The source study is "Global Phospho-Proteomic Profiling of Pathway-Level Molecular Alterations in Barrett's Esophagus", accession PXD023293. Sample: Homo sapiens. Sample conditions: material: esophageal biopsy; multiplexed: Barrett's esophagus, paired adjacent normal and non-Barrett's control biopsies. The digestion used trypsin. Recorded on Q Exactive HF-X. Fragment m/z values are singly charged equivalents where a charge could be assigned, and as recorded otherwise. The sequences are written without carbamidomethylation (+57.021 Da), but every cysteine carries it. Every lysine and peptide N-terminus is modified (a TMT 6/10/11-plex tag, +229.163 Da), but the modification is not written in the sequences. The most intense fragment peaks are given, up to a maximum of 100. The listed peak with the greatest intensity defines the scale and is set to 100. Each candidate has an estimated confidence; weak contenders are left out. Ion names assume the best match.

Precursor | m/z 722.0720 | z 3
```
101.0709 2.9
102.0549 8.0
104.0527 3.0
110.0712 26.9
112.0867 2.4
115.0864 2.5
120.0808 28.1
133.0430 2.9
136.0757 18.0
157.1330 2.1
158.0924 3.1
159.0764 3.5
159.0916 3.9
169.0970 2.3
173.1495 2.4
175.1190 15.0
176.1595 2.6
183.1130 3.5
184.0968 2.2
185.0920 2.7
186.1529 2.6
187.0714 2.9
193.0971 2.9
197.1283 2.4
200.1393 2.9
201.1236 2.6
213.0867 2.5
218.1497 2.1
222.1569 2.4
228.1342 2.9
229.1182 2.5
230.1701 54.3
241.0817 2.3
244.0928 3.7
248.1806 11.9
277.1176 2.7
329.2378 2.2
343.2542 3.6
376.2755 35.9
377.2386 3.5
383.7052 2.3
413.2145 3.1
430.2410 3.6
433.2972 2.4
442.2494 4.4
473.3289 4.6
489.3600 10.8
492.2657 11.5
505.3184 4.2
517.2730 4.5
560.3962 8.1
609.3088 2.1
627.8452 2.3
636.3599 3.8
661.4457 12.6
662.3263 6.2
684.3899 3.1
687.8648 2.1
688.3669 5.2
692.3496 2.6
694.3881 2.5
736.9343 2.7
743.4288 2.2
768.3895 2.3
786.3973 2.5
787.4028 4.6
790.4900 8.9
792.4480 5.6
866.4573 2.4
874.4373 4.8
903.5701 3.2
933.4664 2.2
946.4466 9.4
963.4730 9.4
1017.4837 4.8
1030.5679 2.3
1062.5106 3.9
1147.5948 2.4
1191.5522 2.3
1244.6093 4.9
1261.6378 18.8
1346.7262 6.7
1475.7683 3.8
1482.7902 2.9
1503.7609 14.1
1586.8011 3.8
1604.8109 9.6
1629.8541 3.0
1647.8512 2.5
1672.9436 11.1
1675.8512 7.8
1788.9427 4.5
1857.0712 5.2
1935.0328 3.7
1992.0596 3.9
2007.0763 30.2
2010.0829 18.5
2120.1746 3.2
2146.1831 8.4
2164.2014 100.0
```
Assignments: 376.2755 y1, 489.3600 y2, 560.3962 y3, 661.4457 y4, 790.4900 y5, 903.5701 y6, 736.9343 y11²⁺, 1672.9436 y13, 377.2386 b1, 492.2657 b2, 692.3496 b4, 963.4730 b6, 1147.5948 b8, 1261.6378 b9, 687.8648 b10²⁺, 1503.7609 b11, 1604.8109 b12, 1675.8512 b13, 1788.9427 b14, 792.4480 y12-H2O²⁺, 946.4466 b6-NH3, 1017.4837 b7-NH3, 1244.6093 b9-NH3, 1586.8011 b12-H2O, 1475.7683 a11, 1647.8512 a13, 2164.2014 parent, 102.0549 imm(E), 112.0867 imm(R-NH3), 120.0808 imm(F), 230.1701 tag ion
Best match: FDAERDALNIETAIK (0.99)
Modified residues: only the fixed ones
Calculated mass: 2163.1941 Da
Mass error: +0.0 ppm
Cleavages seen: 11 of 14